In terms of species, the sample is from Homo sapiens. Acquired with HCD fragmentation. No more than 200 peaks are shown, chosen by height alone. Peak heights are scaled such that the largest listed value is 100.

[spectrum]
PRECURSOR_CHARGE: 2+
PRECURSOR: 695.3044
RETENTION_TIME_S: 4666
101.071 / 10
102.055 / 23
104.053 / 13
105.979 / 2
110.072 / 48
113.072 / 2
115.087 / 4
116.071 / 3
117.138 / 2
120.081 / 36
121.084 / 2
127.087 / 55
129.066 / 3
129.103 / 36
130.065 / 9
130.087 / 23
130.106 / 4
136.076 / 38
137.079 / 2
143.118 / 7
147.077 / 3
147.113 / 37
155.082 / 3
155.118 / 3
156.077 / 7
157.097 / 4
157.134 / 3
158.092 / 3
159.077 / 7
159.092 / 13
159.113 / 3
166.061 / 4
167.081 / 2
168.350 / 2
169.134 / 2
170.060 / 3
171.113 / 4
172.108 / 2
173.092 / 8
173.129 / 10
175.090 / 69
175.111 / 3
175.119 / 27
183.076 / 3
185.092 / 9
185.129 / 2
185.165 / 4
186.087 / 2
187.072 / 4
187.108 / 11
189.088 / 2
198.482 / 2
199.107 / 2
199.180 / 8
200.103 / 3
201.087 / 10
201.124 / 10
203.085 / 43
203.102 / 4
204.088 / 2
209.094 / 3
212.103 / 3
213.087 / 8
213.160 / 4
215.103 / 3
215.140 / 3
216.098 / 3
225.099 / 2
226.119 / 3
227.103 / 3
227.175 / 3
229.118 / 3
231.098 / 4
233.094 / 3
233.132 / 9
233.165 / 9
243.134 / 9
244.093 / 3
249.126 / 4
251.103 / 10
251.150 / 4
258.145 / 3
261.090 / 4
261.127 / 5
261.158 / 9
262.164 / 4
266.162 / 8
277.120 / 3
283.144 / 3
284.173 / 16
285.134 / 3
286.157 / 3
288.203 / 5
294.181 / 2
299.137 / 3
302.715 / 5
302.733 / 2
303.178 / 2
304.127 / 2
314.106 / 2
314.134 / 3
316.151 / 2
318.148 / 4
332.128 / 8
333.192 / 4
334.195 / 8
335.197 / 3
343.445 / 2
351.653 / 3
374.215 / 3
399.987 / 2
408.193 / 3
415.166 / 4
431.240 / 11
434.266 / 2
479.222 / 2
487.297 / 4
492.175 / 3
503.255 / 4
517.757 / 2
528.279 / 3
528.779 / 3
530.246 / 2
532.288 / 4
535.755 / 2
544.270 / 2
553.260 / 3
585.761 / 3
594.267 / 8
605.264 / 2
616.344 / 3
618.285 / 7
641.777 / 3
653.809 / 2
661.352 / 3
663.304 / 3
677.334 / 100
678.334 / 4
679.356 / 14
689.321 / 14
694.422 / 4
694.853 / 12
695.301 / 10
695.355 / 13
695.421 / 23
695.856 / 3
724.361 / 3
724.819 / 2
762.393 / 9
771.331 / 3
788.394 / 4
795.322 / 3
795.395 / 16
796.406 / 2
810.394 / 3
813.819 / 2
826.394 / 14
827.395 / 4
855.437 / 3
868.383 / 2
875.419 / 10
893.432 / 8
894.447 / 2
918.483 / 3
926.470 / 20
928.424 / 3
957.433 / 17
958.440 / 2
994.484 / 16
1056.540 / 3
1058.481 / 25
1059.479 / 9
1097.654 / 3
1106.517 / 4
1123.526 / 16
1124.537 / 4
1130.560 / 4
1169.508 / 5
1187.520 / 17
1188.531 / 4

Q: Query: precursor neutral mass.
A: Using (m/z − 1.00728) × 2, the mass is 1388.594 Da.

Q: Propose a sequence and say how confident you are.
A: AMETMM(ox)FTFHK
Reliability: 98%
Other possibilities: none

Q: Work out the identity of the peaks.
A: imm. E at 102.06 | imm. M at 104.05 | imm. H at 110.07 | imm. F at 120.08 | imm. F M+1 at 121.08 | y1-H2O at 129.10 | y1-NH3 at 130.09 | y1-H2O M+1 at 130.11 | y1 at 147.11 | a2 at 175.09 | b2 at 203.09 | b2 M+1 at 204.09 | y2-H2O at 266.16 | y2 at 284.17 | b3 at 332.13 | b4-H2O at 415.17 | y3 at 431.24 | y7^2 at 479.22 | y4 at 532.29 | y9^2 at 594.27 | y5-H2O at 661.35 | p-CH4SO^2 at 663.30 | y5 at 679.36 | p^2 at 695.30 | y6-CH4SO at 762.39 | y6 at 826.39 | y6 M+1 at 827.40 | y7-CH4SO at 893.43 | y7 at 957.43 | y7 M+1 at 958.44 | y8-CH4SO at 994.48 | y8 at 1058.48 | y8 M+1 at 1059.48 | y9-CH4SO at 1123.53 | y9-CH4SO M+1 at 1124.54 | y9-H2O at 1169.51 | y9 at 1187.52 | y9 M+1 at 1188.53

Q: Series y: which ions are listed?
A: y1, y2, y3, y4, y5, y6, y7, y8 and y9.